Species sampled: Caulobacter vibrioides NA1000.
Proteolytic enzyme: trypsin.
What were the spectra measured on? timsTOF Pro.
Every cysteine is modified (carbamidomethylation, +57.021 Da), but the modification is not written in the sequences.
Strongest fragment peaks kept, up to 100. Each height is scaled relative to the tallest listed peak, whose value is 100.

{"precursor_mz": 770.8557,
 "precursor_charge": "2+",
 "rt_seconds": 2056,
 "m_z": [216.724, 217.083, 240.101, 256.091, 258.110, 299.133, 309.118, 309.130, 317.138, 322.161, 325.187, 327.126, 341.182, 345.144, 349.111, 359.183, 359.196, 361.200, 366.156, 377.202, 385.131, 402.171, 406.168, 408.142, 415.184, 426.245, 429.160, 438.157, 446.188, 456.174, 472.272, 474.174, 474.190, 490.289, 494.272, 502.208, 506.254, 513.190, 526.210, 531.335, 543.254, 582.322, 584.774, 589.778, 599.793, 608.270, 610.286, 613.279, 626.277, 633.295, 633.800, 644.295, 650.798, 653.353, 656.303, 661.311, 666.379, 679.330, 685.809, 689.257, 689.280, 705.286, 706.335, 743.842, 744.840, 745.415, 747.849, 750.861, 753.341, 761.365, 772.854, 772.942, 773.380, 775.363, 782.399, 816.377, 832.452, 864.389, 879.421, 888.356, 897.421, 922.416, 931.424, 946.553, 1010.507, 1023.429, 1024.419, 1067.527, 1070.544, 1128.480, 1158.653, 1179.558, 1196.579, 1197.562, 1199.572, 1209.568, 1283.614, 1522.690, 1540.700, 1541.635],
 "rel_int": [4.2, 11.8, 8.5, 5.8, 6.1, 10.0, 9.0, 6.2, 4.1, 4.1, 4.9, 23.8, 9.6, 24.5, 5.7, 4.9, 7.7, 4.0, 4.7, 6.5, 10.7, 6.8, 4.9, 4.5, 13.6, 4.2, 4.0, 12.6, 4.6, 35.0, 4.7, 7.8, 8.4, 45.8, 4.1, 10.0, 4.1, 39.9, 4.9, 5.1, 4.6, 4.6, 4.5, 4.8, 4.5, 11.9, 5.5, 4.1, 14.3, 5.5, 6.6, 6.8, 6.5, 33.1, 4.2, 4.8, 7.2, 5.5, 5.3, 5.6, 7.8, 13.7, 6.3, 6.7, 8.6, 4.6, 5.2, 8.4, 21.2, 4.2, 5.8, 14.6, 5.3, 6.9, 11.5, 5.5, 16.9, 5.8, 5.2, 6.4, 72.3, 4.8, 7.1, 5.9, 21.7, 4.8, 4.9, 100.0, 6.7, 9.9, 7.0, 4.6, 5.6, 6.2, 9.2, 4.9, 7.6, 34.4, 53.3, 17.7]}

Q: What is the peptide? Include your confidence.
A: EGASEGLDEYLETK (confidence 99%)

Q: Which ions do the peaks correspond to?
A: 217.08 int. SE, 240.10 b3-18, 258.11 b3, 327.13 b4-18, 345.14 b4, 359.20 y3-18, 377.20 y3, 408.14 int. DEY, 415.18 int. EGLD, 446.19 a5, 456.17 b5-18, 472.27 y4-18, 474.19 b5, 490.29 y4, 513.19 b6-18, 589.78 y10-18^2, 626.28 b7-18, 633.30 y11-18^2, 633.80 y11-17^2, 644.30 b7, 653.35 y5, 706.34 y13^2, 782.40 y6, 879.42 y7-18, 888.36 b9, 897.42 y7, 1010.51 y8, 1067.53 y9, 1179.56 y10-17, 1196.58 y10, 1283.61 y11, 1540.70 p

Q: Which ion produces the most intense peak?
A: The identity of the m/z 1067.527 peak is y9: the last 9 residues (GLDEYLETK), charge 1+.

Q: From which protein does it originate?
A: Succinic semialdehyde dehydrogenase (CCNA_03242, A0A0H3CEE2), residues 463 to 476.

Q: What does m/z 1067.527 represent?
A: The peak at m/z 1067.527 is the ion y9, which here means the last 9 residues (GLDEYLETK), charge 1+.

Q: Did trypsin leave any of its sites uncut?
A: None present.